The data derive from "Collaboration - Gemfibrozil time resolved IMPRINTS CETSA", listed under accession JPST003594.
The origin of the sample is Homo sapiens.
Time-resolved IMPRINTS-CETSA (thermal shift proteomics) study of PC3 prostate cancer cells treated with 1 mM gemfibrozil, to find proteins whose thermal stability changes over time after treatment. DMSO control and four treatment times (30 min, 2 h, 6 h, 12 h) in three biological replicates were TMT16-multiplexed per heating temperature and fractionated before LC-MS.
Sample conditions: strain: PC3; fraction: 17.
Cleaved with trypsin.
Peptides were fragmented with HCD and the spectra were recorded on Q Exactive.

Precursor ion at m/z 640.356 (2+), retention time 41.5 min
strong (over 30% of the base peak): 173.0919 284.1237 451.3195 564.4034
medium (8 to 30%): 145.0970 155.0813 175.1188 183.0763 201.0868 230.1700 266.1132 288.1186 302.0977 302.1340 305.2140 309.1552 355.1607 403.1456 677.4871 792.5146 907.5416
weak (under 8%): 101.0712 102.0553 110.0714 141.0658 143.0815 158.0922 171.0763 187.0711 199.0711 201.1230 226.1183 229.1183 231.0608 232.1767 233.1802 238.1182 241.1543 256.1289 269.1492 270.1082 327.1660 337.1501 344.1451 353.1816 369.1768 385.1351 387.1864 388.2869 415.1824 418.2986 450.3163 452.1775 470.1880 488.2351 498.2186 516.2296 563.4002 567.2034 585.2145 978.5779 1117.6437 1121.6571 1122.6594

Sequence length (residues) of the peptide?
9 residues.

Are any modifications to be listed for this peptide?
Yes, the peptide bears a TMTpro tag on K9.

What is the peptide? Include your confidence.
EATADDLIK(+304.21) - 99%

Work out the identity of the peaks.
102.0553 a1; 173.0919 a2; 183.0763 b2-H2O; 187.0711 AD internal; 201.0868 b2; 201.1230 DL-CO internal; 229.1183 DL internal; 231.0608 DD internal; 270.1082 TAD-H2O internal; 284.1237 b3-H2O; 288.1186 TAD internal; 302.0977 ADD internal; 302.1340 b3; 305.2140 tag ion; 344.1451 DDL internal; 355.1607 b4-H2O; 403.1456 TADD internal; 415.1824 ADDL internal; 451.3195 y1; 470.1880 b5-H2O; 564.4034 y2; 585.2145 b6-H2O; 677.4871 y3; 792.5146 y4; 907.5416 y5; 978.5779 y6

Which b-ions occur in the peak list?
b2 and b3.

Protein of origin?
DNA damage-binding protein 1 (DDB1, Q16531), residues 1123 to 1131.